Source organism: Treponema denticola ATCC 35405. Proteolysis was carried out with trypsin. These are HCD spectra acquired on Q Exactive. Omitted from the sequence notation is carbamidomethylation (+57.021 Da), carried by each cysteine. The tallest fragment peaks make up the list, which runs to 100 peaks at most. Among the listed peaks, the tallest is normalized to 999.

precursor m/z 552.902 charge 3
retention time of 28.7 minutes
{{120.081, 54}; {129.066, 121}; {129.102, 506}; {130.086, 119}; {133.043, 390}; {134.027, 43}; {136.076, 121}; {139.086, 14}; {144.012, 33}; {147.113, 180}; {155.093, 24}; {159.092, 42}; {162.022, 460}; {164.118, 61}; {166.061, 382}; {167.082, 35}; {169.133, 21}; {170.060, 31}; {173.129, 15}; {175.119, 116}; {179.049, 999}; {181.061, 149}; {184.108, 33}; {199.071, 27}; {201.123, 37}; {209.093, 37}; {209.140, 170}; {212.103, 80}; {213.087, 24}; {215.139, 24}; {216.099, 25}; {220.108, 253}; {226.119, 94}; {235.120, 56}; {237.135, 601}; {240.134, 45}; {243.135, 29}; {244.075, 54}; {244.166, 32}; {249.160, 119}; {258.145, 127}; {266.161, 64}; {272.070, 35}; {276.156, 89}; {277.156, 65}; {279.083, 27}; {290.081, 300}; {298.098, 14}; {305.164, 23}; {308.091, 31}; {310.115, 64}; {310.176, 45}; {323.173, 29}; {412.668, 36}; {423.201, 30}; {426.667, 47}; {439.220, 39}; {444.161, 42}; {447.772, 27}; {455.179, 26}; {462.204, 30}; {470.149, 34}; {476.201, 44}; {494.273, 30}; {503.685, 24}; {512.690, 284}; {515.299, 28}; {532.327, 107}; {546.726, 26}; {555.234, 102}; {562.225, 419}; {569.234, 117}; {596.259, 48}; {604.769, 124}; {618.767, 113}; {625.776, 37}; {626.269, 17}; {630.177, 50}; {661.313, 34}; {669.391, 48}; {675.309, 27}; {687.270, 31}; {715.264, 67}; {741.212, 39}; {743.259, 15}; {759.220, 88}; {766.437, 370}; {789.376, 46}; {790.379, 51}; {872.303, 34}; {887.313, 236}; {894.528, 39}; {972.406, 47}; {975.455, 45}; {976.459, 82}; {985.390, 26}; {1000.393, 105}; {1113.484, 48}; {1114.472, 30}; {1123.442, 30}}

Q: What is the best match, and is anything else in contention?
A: VHKECCHGDLLEC
Confidence: 0.99

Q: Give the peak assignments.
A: 133.04 = immonium C(cam); 179.05 = y1+; 209.14 = a2+; 237.14 = b2+; 290.08 = y2-H2O+; 308.09 = y2+; 310.12 = internal-HGD; 423.20 = internal-HGDL; 470.15 = internal-CHGD; 476.20 = b7++; 494.27 = b4+; 555.23 = internal-HKEC; 562.23 = b9++; 618.77 = b10++; 675.31 = b11++; 985.39 = y8-H2O+; 1123.44 = b9+

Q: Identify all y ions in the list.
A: y1 and y2.